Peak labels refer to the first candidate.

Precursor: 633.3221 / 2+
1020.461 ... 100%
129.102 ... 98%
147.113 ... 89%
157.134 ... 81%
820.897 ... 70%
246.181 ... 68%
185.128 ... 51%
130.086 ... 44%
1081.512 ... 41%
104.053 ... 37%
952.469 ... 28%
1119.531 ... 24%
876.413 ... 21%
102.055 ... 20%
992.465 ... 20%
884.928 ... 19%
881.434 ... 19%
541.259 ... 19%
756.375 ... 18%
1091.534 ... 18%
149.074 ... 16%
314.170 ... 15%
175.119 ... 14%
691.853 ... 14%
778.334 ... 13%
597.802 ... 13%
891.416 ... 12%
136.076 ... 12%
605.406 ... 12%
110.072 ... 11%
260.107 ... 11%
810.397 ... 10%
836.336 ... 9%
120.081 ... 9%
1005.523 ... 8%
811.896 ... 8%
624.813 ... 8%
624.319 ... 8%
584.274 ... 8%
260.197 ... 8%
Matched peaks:
immonium E	102.055
y(1)-18	129.102
y(1)-17	130.086
y(1)	147.113
a(2)	157.134
b(2)	185.128
y(2)	246.181
b(3)	314.170
y(10)^2	541.259
y(11)^2	597.802
p-18^2	624.319
p-17^2	624.813
b(8)	778.334
y(7)	810.397
y(8)	881.434
b(9)	891.416
y(9)	952.469
a(10)	992.465
b(10)	1020.461
y(10)	1081.512
a(11)	1091.534
b(11)	1119.531
Best candidate: ALEAANGELEVK plus a sodium ion in place of a proton (+21.982 Da), site not determined
Confidence in the match: 90%
Next best: none in contention
From protein: Keratin, type I cytoskeletal 19 (KRT19, P08727)
Position in protein: 100-111
Taxon: Homo sapiens
Precursor neutral mass: 1264.630 Da

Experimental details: Species listed for the study: Homo sapiens and Mus musculus. enzyme=trypsin. Source instrument: Q Exactive.